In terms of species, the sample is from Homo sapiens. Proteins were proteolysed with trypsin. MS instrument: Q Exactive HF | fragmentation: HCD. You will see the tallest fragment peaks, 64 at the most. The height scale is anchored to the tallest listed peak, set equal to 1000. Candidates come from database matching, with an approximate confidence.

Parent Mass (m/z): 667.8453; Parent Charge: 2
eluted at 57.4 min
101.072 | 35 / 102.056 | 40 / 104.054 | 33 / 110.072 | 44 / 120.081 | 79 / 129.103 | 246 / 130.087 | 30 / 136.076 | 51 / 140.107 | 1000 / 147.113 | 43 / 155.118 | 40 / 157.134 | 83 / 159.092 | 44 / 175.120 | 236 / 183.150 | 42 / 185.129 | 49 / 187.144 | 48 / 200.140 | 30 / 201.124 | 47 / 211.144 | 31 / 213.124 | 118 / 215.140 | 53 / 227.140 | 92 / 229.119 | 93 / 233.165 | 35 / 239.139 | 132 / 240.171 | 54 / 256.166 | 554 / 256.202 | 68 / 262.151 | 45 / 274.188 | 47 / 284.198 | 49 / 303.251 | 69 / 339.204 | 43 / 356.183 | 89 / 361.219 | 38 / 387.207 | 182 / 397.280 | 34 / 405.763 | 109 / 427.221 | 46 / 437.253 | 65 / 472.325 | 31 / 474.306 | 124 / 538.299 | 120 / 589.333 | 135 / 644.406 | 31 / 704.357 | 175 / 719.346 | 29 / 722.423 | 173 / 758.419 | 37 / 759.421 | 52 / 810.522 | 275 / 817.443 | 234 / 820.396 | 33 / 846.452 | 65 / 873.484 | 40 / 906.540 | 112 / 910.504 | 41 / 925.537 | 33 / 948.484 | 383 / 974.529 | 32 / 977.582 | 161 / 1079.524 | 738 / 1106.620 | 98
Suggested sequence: AK[Propionyl]MMLDDIVSR
ID confidence: 0.90
Mods: propionylation on K2 | Chemical formula: C56H99N15O18S2 | Monoisotopic mass: 1333.6734 Da | Error: +2.0 ppm | Share of listed intensity explained: 42% | Backbone bonds with an ion: 9 of 10 | Precursor neutral mass: 1333.676 Da | Order taken from the database: A1-K2
Fragment ions:
104.054,imm M
175.120,y1
201.124,LD-28 internal
229.119,LD internal
239.139,b2-17
256.166,b2
262.151,y2
361.219,y3
387.207,b3
474.306,y4
589.333,y5
704.357,y6
817.443,y7
948.484,y8
1079.524,y9